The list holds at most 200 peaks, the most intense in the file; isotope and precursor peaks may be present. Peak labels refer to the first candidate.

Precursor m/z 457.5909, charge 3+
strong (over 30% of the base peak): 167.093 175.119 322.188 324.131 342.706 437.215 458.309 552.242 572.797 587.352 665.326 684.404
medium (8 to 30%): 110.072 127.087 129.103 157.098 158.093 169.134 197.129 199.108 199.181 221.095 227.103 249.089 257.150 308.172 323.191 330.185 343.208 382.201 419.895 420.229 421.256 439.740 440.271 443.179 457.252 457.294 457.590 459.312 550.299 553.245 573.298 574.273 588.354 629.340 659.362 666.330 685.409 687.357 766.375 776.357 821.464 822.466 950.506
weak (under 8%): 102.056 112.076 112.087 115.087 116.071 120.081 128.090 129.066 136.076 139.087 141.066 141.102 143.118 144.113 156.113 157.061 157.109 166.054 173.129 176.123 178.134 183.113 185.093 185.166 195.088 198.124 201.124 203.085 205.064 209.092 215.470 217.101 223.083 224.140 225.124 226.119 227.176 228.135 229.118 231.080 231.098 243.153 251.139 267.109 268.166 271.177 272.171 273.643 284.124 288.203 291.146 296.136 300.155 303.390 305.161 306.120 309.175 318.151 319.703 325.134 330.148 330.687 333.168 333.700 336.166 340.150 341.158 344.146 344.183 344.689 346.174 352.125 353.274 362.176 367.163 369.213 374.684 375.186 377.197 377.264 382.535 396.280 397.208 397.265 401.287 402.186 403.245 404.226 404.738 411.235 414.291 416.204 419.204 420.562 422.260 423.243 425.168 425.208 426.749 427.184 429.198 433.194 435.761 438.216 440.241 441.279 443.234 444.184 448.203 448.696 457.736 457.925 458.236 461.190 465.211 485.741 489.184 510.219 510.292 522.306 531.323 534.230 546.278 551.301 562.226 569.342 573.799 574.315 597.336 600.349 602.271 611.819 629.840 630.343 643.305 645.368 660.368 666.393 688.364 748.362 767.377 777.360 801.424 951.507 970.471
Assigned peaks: 175.12 [y(1) +R], 288.20 [y(2) +I], 401.29 [y(3) +L], 587.35 [y(5) +EG], 684.40 [y(6) +P], 342.71 [y(6)^2], 821.46 [y(7) +H], 411.24 [y(7)^2], 950.51 [y(8) +E], 572.80 [y(9)^2 +H(+57.02)], 382.20 [y(9)^3], 629.34 [y(10)^2 +L], 419.90 [y(10)^3], 227.18 [b(2) +IL], 421.26 [b(3) +H(+57.02)], 550.30 [b(4) +E], 687.36 [b(5) +H], 344.18 [b(5)^2], 970.47 [b(8) +PEG], 485.74 [b(8)^2], 157.11 [y(1)-18], 158.09 [y(1)-17], 271.18 [y(2)-17], 569.34 [y(5)-18], 666.39 [y(6)-18], 333.70 [y(6)-18^2], 403.25 [b(3)-18], 199.18 [a(2)], 522.31 [a(4)], 659.36 [a(5)], 457.59 [precursor^3], 284.12 [internal PEG], 300.16 [internal EGL], 397.21 [internal PEGL], 419.20 [internal LH(+57.02)E-18], 437.22 [internal LH(+57.02)E], 443.18 [internal H(+57.02)EH-18], 461.19 [internal H(+57.02)EH], 510.29 [internal PEGLI], 574.27 [internal LH(+57.02)EH], 102.06 [imm E], 110.07 [imm H], 112.09 [imm R-17], 176.12 [y(1) 13C], 343.21 [y(6)^2 13C], 382.54 [y(9)^3 13C], 420.23 [y(10)^3 13C], 420.56 [y(10)^3 13C2], 422.26 [b(3) 13C], 438.22 [internal LH(+57.02)E 13C], 444.18 [internal H(+57.02)EH-18 13C], 457.93 [precursor^3 13C], 551.30 [b(4) 13C], 573.30 [y(9)^2 13C], 573.80 [y(9)^2 13C2], 588.35 [y(5) 13C], 629.84 [y(10)^2 13C], 630.34 [y(10)^2 13C2], 660.37 [a(5) 13C], 685.41 [y(6) 13C], 688.36 [b(5) 13C], 822.47 [y(7) 13C], 951.51 [y(8) 13C]
Plausible peptides:
1. ILH(+57.02)EHPEGLIR (prob. 0.90)
Molecular formula: C61H99N19O17; Calculated monoisotopic mass: 1369.7466 Da; Matched intensity: 44%; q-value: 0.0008

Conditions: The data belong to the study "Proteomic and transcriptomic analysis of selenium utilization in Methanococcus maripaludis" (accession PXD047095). Species of origin: Methanococcus maripaludis. Experimental condition: strain: JJ (DSM 2067); genome: CP026606; material: cells; medium: McSe medium. Proteolysis was carried out with trypsin. Acquisition: HCD on Q Exactive.